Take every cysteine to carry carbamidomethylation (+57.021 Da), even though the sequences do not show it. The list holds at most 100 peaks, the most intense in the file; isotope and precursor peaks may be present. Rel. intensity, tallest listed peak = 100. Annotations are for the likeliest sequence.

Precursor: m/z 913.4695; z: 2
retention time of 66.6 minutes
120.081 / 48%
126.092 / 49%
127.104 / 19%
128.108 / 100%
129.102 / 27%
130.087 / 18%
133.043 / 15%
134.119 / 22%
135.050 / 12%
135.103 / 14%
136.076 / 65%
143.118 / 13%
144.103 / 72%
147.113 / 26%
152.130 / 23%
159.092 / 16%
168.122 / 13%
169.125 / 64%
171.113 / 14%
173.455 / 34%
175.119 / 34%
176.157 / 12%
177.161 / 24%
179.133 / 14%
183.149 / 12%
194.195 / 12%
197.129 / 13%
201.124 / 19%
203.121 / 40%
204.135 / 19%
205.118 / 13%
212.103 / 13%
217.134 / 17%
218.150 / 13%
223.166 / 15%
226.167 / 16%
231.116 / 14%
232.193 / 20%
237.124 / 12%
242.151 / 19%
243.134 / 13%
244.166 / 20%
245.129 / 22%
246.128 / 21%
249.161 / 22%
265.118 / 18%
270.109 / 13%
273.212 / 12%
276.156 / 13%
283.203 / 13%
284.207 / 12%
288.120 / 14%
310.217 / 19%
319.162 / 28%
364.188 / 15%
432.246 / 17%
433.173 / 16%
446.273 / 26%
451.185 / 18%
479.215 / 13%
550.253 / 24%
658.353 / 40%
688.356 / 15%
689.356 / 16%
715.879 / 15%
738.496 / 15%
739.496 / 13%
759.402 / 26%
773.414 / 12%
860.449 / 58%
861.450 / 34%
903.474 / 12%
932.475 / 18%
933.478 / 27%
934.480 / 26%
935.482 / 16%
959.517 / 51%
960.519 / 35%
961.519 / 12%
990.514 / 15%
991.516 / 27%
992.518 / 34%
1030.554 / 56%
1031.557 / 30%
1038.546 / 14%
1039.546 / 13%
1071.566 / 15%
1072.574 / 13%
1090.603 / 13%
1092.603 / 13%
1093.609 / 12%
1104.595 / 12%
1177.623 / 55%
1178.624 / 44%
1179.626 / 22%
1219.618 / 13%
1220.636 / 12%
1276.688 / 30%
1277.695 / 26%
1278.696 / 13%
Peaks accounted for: y1 175.119; y4 446.273; y6 658.353; y7 759.402; y8 860.449; y9 959.517; y10 1030.554; y11 1177.623; y12 1276.688; b3 288.120; b4 451.185; b5 550.253; b3-H2O 270.109; b4-H2O 433.173; internal TYV 364.188; internal DTYV 479.215; imm F 120.081; imm Y 136.076; y8 13C 861.450; y9 13C 960.519; y9 13C2 961.519; y10 13C 1031.557; y11 13C 1178.624; y11 13C2 1179.626; y12 13C 1277.695; y12 13C2 1278.696
Proposed sequence: ADTYVVFAVTTPDIGTR (0.99)
Mods: none | Calculated monoisotopic mass: 1824.9258 Da | Mass error: -0.7 ppm | Observed mass: 1824.924 Da | Order taken from the database: A1-T3, P12-D13, I14-T16

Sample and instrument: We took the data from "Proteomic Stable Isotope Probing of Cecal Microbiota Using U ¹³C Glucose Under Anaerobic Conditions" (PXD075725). Recorded for this sample: organism: mouse cecal microbiota; treatment: 100% U-13C glucose labelling; medium: deoxygenated M9 medium with 0.3 g/L sodium thioglycolate; setting: anaerobic incubation. enzyme=trypsin. MS/MS on Orbitrap Fusion Lumos, fragmentation by HCD.